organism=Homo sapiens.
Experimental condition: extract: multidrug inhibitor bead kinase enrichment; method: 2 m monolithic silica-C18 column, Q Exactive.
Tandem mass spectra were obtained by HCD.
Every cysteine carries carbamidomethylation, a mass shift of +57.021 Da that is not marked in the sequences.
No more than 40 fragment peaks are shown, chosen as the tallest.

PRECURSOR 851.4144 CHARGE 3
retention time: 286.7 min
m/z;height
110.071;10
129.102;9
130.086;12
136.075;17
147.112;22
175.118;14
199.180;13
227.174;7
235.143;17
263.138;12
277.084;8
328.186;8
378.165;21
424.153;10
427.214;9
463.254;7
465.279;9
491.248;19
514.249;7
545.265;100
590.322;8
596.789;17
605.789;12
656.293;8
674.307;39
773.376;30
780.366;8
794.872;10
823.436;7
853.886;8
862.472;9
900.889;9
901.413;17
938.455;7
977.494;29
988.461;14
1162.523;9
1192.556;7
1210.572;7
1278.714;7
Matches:
1) YVDLVSSLSPSLESSSQVEPGTDR - firm
PTMs: none
Elemental formula: C108H174N28O43
Theoretical neutral mass: 2551.2290 Da
Error: -3.0 ppm
Matched intensity: 58%
Protein match: Enoyl-CoA delta isomerase 2 (ECI2, O75521)
Location: 111-134
Measured neutral mass: 2551.221 Da
Residues whose order the peaks leave open: Y1-V2, V5-S6, S7-S9, P10-E13, S16-Q17, P20-D23
Peak assignments: 175.118 is y1, 545.265 is y5, 674.307 is y6, 773.376 is y7, 988.461 is y9, 1162.523 is y11, 794.872 is y15++, 938.455 is y18++, 263.138 is b2, 378.165 is b3, 491.248 is b4, 656.293 is y6-H2O, 235.143 is a2, 463.254 is a4, 328.186 is internal VDL, 427.214 is internal PSLE, 514.249 is internal PSLES, 136.075 is imm(Y)